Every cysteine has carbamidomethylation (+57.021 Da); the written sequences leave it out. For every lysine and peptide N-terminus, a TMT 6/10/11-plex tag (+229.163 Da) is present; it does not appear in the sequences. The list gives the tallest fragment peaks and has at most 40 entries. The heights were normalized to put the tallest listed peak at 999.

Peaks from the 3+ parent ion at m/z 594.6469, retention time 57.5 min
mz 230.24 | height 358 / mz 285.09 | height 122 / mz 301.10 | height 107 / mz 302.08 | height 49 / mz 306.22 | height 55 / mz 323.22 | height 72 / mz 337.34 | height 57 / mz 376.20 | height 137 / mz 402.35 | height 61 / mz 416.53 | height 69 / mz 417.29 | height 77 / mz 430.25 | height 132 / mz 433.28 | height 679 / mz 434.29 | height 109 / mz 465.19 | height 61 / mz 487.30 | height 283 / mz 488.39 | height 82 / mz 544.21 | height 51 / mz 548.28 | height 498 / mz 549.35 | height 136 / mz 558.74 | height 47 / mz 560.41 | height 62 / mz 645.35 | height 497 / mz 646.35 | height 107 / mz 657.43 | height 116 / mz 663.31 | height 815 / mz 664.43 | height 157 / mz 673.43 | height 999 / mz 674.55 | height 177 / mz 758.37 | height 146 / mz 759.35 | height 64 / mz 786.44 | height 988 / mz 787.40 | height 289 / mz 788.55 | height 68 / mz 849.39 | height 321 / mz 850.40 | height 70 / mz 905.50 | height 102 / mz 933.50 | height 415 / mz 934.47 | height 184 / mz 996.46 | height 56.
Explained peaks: y1 +K at 376.20; y2 +G at 433.28; y3 +D at 548.28; y4 +D at 663.31; y5 +W at 849.39; y6 +F at 996.46; b1 +A at 301.10; b2 +E at 430.25; b3 +G at 487.30; b4 +W at 673.43; b5 +L at 786.44; b6 +F at 933.50; b7++ +W at 560.41; a2 at 402.35; a6 at 905.50; y4-H2O or a4 at 645.35; y2 isotope at 434.29; b3 isotope at 488.39; y3 isotope at 549.35; y4 isotope at 664.43; b4 isotope at 674.55; b5 isotope at 787.40; y5 isotope at 850.40; b6 isotope at 934.47
Proposed peptides: {"AEGWLFWDDGK": 0.99}
Modifications: only the fixed ones
Chemical formula: C79[13C]8H122N16[15N]2O22
Calculated monoisotopic mass: 1780.9190 Da
Explained intensity: 83%
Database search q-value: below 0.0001
Source protein: Sucrase-isomaltase, intestinal (Mgam, A0A571BF69)
Residues: 3509-3519

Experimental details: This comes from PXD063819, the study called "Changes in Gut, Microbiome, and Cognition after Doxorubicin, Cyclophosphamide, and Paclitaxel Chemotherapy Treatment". Sample from Mus musculus. Enzyme: trypsin. Analysis was carried out on Orbitrap Eclipse. MS2 resolution: low (0.5 m/z tolerance).